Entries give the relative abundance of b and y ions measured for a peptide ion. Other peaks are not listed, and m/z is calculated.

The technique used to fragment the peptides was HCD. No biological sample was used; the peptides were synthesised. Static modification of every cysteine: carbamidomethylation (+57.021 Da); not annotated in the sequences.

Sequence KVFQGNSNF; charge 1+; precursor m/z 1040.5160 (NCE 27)
(503.298, 53)(b4) (560.319, 30)(b5) (666.284, 66)(y6)
(674.362, 63)(b6) (761.394, 43)(b7) (813.353, 95)(y7)
(875.437, 100)(b8)

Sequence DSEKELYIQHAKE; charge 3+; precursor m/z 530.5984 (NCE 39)
(148.060, 65)(y1) (203.066, 25)(b2) (242.629, 21)(y4(2+))
(276.155, 80)(y2) (295.127, 2)(b5(2+)) (332.109, 12)(b3)
(347.193, 57)(y3) (363.201, 10)(y6(2+)) (444.732, 5)(y7(2+))
(460.204, 25)(b4) (484.251, 100)(y4) (501.274, 7)(y8(2+))
(589.246, 88)(b5) (612.310, 30)(y5) (622.301, 3)(b10(2+))
(629.843, 4)(y10(2+)) (657.820, 2)(b11(2+)) (702.330, 90)(b6)
(725.394, 34)(y6) (865.394, 32)(b7) (888.457, 17)(y7)
(978.478, 4)(b8) (1001.541, 8)(y8) (1106.536, 3)(b9)
(1130.584, 3)(y9)

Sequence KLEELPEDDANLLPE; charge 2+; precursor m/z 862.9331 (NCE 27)
(148.060, 1)(y1) (242.186, 1)(b2) (245.113, 100)(y2)
(358.197, 4)(y3) (371.229, 1)(b3) (500.271, 1)(b4)
(535.256, 1)(b9(2+)) (570.775, 2)(b10(2+)) (613.356, 9)(b5)
(627.796, 7)(b11(2+)) (684.338, 13)(b12(2+)) (710.408, 1)(b6)
(740.880, 2)(b13(2+)) (789.406, 1)(b14(2+)) (839.451, 1)(b7)
(954.478, 1)(b8) (1069.505, 1)(b9) (1112.511, 1)(y10)
(1140.542, 2)(b10) (1254.585, 6)(b11) (1367.669, 4)(b12)
(1480.753, 9)(b13)

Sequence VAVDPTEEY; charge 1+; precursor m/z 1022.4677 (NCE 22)
(171.113, 1)(b2) (182.081, 1)(y1) (270.181, 1)(b3)
(311.124, 1)(y2) (385.208, 5)(b4) (440.166, 1)(y3)
(482.261, 3)(b5) (541.214, 1)(y4) (583.309, 9)(b6)
(638.267, 100)(y5) (712.351, 39)(b7) (753.294, 36)(y6)
(841.394, 57)(b8) (852.362, 10)(y7) (923.399, 2)(y8)

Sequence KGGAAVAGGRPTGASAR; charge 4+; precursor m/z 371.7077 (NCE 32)
(175.119, 9)(y1) (186.124, 1)(b2) (243.145, 1)(b3)
(314.182, 8)(b4) (330.177, 4)(y7(2+)) (333.188, 3)(y3)
(367.204, 3)(y12(3+)) (385.219, 48)(b5) (404.225, 1)(y4)
(408.228, 1)(y8(2+)) (436.738, 9)(y9(2+)) (437.237, 5)(b16(3+))
(461.247, 4)(y5) (465.249, 100)(y10(2+)) (484.288, 22)(b6)
(500.768, 97)(y11(2+)) (550.302, 2)(y12(2+)) (562.294, 4)(y6)
(659.347, 20)(y7)

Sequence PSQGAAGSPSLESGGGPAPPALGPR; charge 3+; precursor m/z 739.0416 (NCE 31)
(175.119, 12)(y1) (185.092, 10)(b2) (272.172, 3)(y2)
(305.687, 6)(y6(2+)) (313.151, 9)(b3) (329.193, 15)(y3)
(354.214, 100)(y7(2+)) (438.259, 19)(y9(2+)) (441.209, 11)(b5)
(442.277, 6)(y4) (512.246, 12)(b6) (569.268, 10)(b7)
(610.367, 22)(y6) (656.300, 20)(b8) (707.420, 96)(y7)
(778.457, 9)(y8) (780.412, 4)(y17(2+)) (840.385, 10)(b10)
(875.510, 54)(y9) (932.531, 11)(y10) (953.469, 11)(b11)
(989.553, 14)(y11) (1046.574, 14)(y12) (1082.511, 7)(b12)
(1133.606, 16)(y13) (1262.649, 4)(y14) (1340.608, 8)(b16)

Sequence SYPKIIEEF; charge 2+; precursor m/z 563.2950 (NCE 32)
(166.086, 100)(y1) (251.103, 24)(b2) (295.129, 8)(y2)
(424.171, 3)(y3) (438.247, 18)(y7(2+)) (537.255, 3)(y4)
(589.334, 11)(b5) (650.340, 3)(y5) (702.419, 5)(b6)
(778.435, 5)(y6) (831.461, 7)(b7) (875.487, 92)(y7)
(960.504, 7)(b8)